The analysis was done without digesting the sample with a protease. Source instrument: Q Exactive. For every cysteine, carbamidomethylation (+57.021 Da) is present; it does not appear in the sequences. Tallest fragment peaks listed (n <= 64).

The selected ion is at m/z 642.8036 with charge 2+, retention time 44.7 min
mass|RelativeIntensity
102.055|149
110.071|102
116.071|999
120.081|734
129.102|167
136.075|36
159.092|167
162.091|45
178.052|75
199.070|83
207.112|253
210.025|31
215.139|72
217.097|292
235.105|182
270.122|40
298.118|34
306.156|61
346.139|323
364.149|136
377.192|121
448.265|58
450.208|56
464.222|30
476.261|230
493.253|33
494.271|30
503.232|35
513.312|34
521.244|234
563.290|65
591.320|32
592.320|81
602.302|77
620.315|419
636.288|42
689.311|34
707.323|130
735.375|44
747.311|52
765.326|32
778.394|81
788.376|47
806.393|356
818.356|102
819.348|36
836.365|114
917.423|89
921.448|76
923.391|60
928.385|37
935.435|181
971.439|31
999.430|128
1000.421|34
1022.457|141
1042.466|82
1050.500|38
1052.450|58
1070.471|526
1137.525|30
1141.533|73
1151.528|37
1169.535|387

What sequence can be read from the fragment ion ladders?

The neutral mass calculated from the precursor m/z 642.8036 and charge 2+ is 1283.593 Da.

Reading from the C-terminal end, the y series starts at water plus a proton (19.018):
y1 116.071: +97.053 = P
y2 215.139: +99.068 = V
y? 494.271: +279.132 = a stretch that the mass alone does not identify
y? 591.320: +97.049 = P
y? 735.375: +144.055 = a gap, perhaps G + S
y? 921.448: +186.073 = W
y? 1050.500: +129.052 = E
y? 1137.525: +87.025 = S
From the final y ion to the full peptide (MH+): 147.07 = F

b series read N-terminus first; origin at a proton (1.007):
b2 235.105: +234.098 = a gap, perhaps A + Y, or F + S, or H + P
b3 364.149: +129.044 = E
b? 928.385: +564.236 = a stretch that the mass alone does not identify
b? 999.430: +71.045 = A
b? 1070.471: +71.041 = A
b? 1169.535: +99.064 = V
Between the last b ion and the whole peptide (MH+ - H2O): 97.05 = P

The complement of y 494.271 lies 137.05 from b 928.385: H

Sequence with mass gaps: FSEW{144.055}PHAAVP.

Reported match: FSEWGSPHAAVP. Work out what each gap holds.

Gap 144.055 -> GS (144.053)
Calculated mass 1283.593 Da; observed 1283.593 Da.

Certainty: 0.99
Assigned peaks:
  102.055 immonium E
  110.071 immonium H
  116.071 y(1)
  120.081 immonium F
  159.092 immonium W
  207.112 a(2)
  215.139 y(2)
  217.097 b(2)-H2O
  235.105 b(2)
  306.156 int. PHA
  346.139 b(3)-H2O
  364.149 b(3)
  377.192 int. PHAA
  476.261 int. PHAAV
  494.271 y(5)
  591.320 y(6)
  735.375 y(8)
  921.448 y(9)
  928.385 b(8)
  971.439 a(9)
  999.430 b(9)
  1042.466 a(10)
  1050.500 y(10)
  1052.450 b(10)-H2O
  1070.471 b(10)
  1137.525 y(11)
  1141.533 a(11)
  1151.528 b(11)-H2O
  1169.535 b(11)